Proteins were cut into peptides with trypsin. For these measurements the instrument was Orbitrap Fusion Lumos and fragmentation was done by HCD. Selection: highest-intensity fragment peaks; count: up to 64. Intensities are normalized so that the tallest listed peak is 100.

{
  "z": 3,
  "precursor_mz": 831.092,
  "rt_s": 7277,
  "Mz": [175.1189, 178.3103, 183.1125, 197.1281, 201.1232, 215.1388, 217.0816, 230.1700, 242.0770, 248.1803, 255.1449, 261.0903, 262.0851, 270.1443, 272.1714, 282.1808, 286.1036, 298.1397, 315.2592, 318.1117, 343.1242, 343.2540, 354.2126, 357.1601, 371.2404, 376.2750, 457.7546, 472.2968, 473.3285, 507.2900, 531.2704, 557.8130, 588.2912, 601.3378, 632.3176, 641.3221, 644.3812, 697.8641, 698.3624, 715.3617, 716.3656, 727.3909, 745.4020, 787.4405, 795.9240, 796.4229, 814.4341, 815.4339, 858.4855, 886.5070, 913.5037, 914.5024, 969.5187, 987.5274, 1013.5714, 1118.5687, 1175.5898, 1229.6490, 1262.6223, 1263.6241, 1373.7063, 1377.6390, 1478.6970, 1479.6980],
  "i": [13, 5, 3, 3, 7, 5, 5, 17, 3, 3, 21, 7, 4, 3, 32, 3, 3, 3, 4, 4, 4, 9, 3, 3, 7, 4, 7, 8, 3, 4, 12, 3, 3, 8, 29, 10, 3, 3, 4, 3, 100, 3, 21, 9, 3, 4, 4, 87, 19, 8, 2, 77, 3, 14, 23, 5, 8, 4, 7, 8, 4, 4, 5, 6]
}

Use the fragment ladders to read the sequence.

The 3+ precursor ion, m/z 831.092, has neutral mass 2490.254 Da.

y series, read from the C-terminus, beginning at water plus a proton (19.018):
y1 175.1189: +156.1011 = R
y2 272.1714: +97.0525 = P
y3 371.2404: +99.0690 = V
y4 531.2704: +160.0300 = C(+57.02)
y5 632.3176: +101.0472 = T
y6 745.4020: +113.0844 = L/I
y7 858.4855: +113.0835 = L/I
y8 987.5274: +129.0419 = E
y9 1118.5687: +131.0413 = M
y10 1175.5898: +57.0211 = G
y11 1262.6223: +87.0325 = S
y12 1377.6390: +115.0167 = D
y13 1478.6970: +101.0580 = T
From: last y ion; to: whole peptide (MH+); difference: 1012.56 = an unassigned stretch

b ions: N-terminus first, starting mass one proton (1.007):
b1 343.2540: +342.2467 = L/I with the terminal +229.16
b2 472.2968: +129.0428 = E
b3 601.3378: +129.0410 = E
b4 716.3656: +115.0278 = D
b5 815.4339: +99.0683 = V
b6 914.5024: +99.0685 = V
b7 1013.5714: +99.0690 = V
b9 1229.6490: +216.0776 = a gap that fits D + T, or E + S (order open)
b11 1373.7063: +144.0573 = a gap that fits G + S (order open)

For the matched peptide, [TMT6plex]-IEEDVVVTDSGMELLTC[Carbamidomethyl]VPR, the calculated mass is 2490.255 Da. These steps cannot tell L from I.

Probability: 0.99
Fragment matches:
  175.1189 y1+
  183.1125 VT-H2O internal
  197.1281 VP internal
  201.1232 VT internal
  215.1388 LT internal
  217.0816 TD internal
  230.1700 tag ion
  255.1449 y2-NH3+
  261.0903 ME internal
  262.0851 TC[Carbamidomethyl] internal
  272.1714 y2+
  315.2592 a1+
  318.1117 GME internal
  343.2540 b1+
  354.2126 y3-NH3+
  357.1601 C[Carbamidomethyl]VP internal
  371.2404 y3+
  472.2968 b2+
  531.2704 y4+
  601.3378 b3+
  632.3176 y5+
  716.3656 b4+
  727.3909 y6-H2O+
  745.4020 y6+
  787.4405 a5+
  815.4339 b5+
  858.4855 y7+
  886.5070 a6+
  914.5024 b6+
  969.5187 y8-H2O+
  987.5274 y8+
  1013.5714 b7+
  1118.5687 y9+
  1175.5898 y10+
  1229.6490 b9+
  1262.6223 y11+
  1263.6241 y11+ iso1
  1373.7063 b11+
  1377.6390 y12+
  1478.6970 y13+
  1479.6980 y13+ iso1